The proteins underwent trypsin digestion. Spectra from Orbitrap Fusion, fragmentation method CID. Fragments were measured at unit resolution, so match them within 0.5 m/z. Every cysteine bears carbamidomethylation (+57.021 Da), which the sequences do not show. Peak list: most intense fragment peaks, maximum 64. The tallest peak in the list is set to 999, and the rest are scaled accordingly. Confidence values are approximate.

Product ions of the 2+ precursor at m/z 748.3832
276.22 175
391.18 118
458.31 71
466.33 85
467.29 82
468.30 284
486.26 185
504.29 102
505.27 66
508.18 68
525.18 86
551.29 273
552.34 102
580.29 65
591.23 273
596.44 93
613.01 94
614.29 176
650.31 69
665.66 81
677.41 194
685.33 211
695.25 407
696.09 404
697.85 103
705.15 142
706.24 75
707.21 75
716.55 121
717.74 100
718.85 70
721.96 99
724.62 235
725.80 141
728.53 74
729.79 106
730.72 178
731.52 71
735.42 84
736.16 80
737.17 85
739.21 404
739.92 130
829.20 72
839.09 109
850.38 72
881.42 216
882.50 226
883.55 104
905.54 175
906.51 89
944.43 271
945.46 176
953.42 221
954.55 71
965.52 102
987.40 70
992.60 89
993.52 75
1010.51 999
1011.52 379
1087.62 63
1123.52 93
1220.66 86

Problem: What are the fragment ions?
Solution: [(276.22, "y2 +TR"), (391.18, "y3 +D"), (504.29, "y4 +L"), (591.23, "y5 +S"), (882.50, "y7 +QY"), (953.42, "y8 +A"), (1010.51, "y9 +G"), (1123.52, "y10 +L"), (613.01, "y11 2+ +T"), (677.41, "y12 2+ +E"), (486.26, "b5"), (614.29, "b7 +GA"), (905.54, "b9 +QY"), (1220.66, "b12 +SLD"), (468.30, "b5-H2O"), (525.18, "b6-H2O"), (1087.62, "b11-H2O"), (458.31, "a5"), (739.21, "p-H2O 2+"), (883.55, "y7 M+1"), (906.51, "b9 M+1"), (954.55, "y8 M+1"), (1011.52, "y9 M+1")]

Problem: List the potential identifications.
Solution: AAETLGAQYSLDTR [firm, 99%]